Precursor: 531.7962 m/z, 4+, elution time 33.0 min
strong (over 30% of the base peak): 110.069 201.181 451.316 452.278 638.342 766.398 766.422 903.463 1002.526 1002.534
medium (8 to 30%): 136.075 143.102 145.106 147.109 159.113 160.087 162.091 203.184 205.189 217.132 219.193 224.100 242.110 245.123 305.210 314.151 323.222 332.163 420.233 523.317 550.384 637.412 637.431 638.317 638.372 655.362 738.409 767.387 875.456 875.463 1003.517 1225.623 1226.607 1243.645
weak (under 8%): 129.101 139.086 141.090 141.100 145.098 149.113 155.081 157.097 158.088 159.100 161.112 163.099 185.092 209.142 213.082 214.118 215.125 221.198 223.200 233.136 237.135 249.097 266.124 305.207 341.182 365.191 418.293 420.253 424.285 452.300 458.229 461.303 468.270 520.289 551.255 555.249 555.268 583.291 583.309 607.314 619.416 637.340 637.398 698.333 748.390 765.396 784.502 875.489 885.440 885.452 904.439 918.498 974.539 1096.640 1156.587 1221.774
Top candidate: [iTRAQ8plex]-FADQHVPGSPFSVK[iTRAQ8plex], probability 99%
Modifications: an iTRAQ 8-plex tag on the N-terminus and an iTRAQ 8-plex tag on K14; Molecular formula: C84[13C]14H150N24[15N]2O26; Precursor error: -3.2 ppm; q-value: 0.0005; Organism: Mus musculus; Precursor neutral mass: 2123.156 Da; Order not fixed by the main ion series: P7-G8
Fragment annotation: imm(H) 110.069, PG internal 155.081, SP-CO internal 157.097, SP internal 185.092, PGS-H2O internal 224.100, HV internal 237.135, PGS internal 242.110, QH internal 266.124, whole tag 305.210, VPGS internal 341.182, QHV internal 365.191, a1 424.285, y1 451.316, b1 452.278, b2 523.317, y2 550.384, y3-H2O 619.416, y3 637.412, b3 638.342, a4 738.409, b4-H2O 748.390, b4 766.398, y4 784.502, a5 875.463, b5-H2O 885.452, b5 903.463, b6 1002.534, b8 1156.587, b9-H2O 1225.623, b9-NH3 1226.607, b9 1243.645

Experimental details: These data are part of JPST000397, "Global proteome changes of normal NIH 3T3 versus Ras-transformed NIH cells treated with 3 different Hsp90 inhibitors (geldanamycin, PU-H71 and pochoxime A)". Sample source (organism): Mus musculus. The sample: material: cultured fibroblast cells; time: 24 h treatment; medium: DMEM with 10% fetal bovine serum; mixed in run: normal NIH-3T3 and Ras-transformed NIH-3T3 cells treated with vehicle (DMSO), geldanamycin, PU-H71 or pochoxime A. The sample was digested using trypsin. MS used: TripleTOF 5600.